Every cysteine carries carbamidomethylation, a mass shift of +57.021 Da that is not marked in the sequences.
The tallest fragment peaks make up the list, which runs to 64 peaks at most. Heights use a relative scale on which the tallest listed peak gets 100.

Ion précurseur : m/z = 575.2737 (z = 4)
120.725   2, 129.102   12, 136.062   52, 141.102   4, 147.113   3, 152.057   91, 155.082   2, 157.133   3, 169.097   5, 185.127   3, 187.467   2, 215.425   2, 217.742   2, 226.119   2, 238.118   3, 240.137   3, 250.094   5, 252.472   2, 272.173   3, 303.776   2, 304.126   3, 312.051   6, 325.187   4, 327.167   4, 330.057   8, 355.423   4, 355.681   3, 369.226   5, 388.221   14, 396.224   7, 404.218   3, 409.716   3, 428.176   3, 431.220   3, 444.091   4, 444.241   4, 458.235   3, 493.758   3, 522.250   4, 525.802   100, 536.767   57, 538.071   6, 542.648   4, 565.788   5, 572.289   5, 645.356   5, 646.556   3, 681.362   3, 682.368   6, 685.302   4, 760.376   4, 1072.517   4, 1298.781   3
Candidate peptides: {"APVQPQQS(ph)PAAAPGGTDEKPSGK": "probable"}
Modified residues: phosphorylation on S8
Formula: C94H153N28O37P
Monoisotopic mass: 2297.0689 Da
Precursor mass error: -1.4 ppm
Matched intensity: 26%
Protein match: 26S proteasome non-ATPase regulatory subunit 2 (PSMD2, Q13200)
Taxon: Homo sapiens
Residues the ladder does not order: A1-P2, V3-Q4, P5-A11, P13-G15, E18-K19, P20-G22
Peaks accounted for: 147.113 -> y1; 388.221 -> y4; 645.356 -> y6; 760.376 -> y7; 431.220 -> y8 2+; 1072.517 -> y11; 536.767 -> y11 2+; 572.289 -> y12 2+; 169.097 -> b2; 396.224 -> b4; 129.102 -> y1-H2O; 141.102 -> a2; 226.119 -> int. APG; 325.187 -> int. PVQ; 428.176 -> int. PGGTD

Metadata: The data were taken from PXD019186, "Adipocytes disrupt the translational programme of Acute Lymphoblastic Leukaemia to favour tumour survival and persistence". The sample comes from Homo sapiens. The study asks how bone marrow adipocytes change the signalling of acute lymphoblastic leukaemia cells. Nalm-6 cells were co-cultured with 3T3-L1 adipocytes or pre-adipocytes for 24 or 72 h, then profiled by label-free phosphoproteomics. There were two biological replicates per condition, each injected twice. Sample details: strain: Nalm-6; material: leukaemia cells isolated from co-culture; health: acute lymphoblastic leukaemia; medium: RPMI 1640 with 10% FBS; extract: phosphopeptides (TiO2 enrichment). The digestion used trypsin. The instrument used was Q Exactive.